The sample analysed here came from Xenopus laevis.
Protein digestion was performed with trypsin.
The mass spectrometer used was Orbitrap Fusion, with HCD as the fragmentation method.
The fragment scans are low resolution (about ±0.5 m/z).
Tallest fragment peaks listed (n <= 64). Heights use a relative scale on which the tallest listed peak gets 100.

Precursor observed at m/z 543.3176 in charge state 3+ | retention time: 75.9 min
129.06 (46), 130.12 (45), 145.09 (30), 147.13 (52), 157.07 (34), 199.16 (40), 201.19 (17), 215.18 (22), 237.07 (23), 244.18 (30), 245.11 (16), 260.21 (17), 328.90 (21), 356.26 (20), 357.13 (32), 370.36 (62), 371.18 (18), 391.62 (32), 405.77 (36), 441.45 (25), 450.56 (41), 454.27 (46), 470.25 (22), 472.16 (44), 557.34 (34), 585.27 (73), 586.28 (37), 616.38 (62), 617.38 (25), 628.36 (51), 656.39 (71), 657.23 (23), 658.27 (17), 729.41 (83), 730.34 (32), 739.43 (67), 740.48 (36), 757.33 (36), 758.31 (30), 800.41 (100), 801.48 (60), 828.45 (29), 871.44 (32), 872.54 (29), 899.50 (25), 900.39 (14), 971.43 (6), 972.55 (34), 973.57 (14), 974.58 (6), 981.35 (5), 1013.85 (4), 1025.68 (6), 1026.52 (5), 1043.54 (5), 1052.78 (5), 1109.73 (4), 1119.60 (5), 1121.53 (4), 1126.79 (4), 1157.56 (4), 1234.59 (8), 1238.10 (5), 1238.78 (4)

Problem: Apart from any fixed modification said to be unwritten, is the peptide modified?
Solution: No, nothing to report.

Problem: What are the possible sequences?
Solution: RDVTLATAALNELLK
Certainty: 99%
Other candidates: n/a

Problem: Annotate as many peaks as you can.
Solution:
129.06: a1 or y1-18
147.13: y1
237.07: b4^2
244.18: a2
260.21: y2
328.90: b6^2
356.26: y3-17
370.36: b7-18^2
441.45: b9-18^2
450.56: b9^2
472.16: b4
585.27: b5
586.28: b5 isotope
616.38: y5
617.38: y5 isotope
628.36: b12^2
656.39: b6
657.23: b6 isotope
729.41: y6
730.34: y6 isotope
757.33: b7
800.41: y7
801.48: y7 isotope
828.45: b8
871.44: y8
899.50: b9
900.39: b9 isotope
972.55: y9
973.57: y9 isotope
1043.54: y10

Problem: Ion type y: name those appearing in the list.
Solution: y1, y2, y5, y6, y7, y8, y9 and y10.

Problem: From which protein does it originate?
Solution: Tetratricopeptide repeat protein 37 (ttc37, Q6DFB8), residues 1136 to 1150 (not unique: other genes encoding it, 2).

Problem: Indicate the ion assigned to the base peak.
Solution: That peak, m/z 800.41, is y7: the last 7 residues (ALNELLK), charge 1+.